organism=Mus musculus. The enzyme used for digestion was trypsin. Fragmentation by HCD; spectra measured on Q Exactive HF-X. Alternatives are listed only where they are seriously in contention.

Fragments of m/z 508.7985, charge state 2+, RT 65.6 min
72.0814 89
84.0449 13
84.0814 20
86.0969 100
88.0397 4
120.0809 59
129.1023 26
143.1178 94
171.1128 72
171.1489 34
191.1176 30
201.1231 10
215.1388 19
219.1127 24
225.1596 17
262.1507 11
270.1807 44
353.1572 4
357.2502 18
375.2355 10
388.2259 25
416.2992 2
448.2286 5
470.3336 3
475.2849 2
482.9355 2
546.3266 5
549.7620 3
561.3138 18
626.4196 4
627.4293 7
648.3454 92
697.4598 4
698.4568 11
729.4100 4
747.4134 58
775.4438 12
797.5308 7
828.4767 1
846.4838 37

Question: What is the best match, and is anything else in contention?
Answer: GIVVSWLSR (0.99)

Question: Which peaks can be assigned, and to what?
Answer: 86.0969 Imm-L/I | 143.1178 a2 | 648.3454 y5 | 72.0814 Imm-V | 171.1128 b2 | 747.4134 y6 | 270.1807 b3 | 846.4838 y7 | 561.3138 y4 | 262.1507 y2 | 201.1231 int(LS) | 375.2355 y3 | 729.4100 y6-H2O | 828.4767 y7-H2O
Looks chimeric with: AFVAGVLPLK (2+), giving 219.1127 b2 | 357.2502 y3 | 470.3336 y4 | 626.4196 y6 | 697.4598 y7